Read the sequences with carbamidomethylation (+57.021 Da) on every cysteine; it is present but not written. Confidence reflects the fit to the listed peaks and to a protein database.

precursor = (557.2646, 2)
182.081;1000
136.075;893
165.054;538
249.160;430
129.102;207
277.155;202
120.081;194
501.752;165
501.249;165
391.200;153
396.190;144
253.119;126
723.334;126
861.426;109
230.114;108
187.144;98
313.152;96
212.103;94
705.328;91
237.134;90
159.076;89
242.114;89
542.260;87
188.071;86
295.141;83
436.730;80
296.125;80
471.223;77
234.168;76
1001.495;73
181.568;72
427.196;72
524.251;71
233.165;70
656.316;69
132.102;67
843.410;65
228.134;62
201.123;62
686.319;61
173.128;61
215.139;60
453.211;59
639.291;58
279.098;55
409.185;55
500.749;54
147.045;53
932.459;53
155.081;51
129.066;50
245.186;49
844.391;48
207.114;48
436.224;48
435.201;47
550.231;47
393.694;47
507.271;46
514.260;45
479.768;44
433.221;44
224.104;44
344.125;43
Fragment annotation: 129.066 [int. GA] | 136.075 [Imm-Y] | 155.081 [int. PG] | 159.076 [int. SA] | 182.081 [y1] | 212.103 [int. NP] | 224.104 [int. PGS-H2O] | 228.134 [int. IN] | 230.114 [int. ATG] | 242.114 [int. PGS] | 249.160 [a2] | 253.119 [y2] | 277.155 [b2] | 313.152 [int. PGSA] | 391.200 [b3] | 471.223 [b4-NH3] | 686.319 [b7-NH3] | 705.328 [y8-H2O] | 723.334 [y8] | 843.410 [b9-H2O] | 844.391 [b9-NH3] | 861.426 [b9] | 932.459 [b10]
Peptide call: YINPGSATGAY
Conf.: good, 90%
Molecular formula: C50H72N12O17; Precursor mass error: +0.7 ppm; Explained intensity: 53%; Cleavages seen: 4 of 10; From protein: Vacuolar protein sorting-associated protein 29 (VPS29, Q9UBQ0); Location: 129-139; Taxon: Homo sapiens

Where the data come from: Biological source: Homo sapiens. Enzyme: chymotrypsin. The peptide ions were fragmented by HCD; the mass spectrometer was Orbitrap Eclipse.